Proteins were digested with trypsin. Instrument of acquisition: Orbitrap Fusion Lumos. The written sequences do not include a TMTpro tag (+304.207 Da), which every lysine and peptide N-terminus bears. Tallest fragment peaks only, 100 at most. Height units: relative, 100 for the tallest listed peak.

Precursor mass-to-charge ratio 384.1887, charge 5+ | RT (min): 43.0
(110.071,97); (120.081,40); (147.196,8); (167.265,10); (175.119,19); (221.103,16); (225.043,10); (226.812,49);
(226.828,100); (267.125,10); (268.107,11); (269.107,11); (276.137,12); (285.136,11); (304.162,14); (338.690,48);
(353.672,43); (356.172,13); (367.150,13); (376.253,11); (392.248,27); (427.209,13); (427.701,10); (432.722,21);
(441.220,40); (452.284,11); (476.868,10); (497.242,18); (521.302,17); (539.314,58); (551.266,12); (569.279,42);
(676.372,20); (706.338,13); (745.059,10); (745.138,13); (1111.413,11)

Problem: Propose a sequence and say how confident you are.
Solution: SFHMGEAFHQHER
Conf.: confident

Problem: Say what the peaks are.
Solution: y1 +R at 175.119, y2 +E at 304.162, y3 +H at 441.220, y4 +Q at 569.279, y5 +H at 706.338, y5^2 at 353.672, y6^2 +F at 427.209, b1 +S at 392.248, b2 +F at 539.314, b3 +H at 676.372, b3^2 at 338.690, b5^2 +MG at 432.722, b6^2 +E at 497.242, y4-H2O at 551.266, y4-H2O^2 at 276.137, b2-H2O at 521.302, HM internal at 269.107, FH internal at 285.136, AFH internal at 356.172, immonium H at 110.071, immonium F at 120.081

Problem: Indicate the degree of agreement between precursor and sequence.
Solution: Using the theoretical m/z of 384.1887, one obtains an error of -0.1 ppm.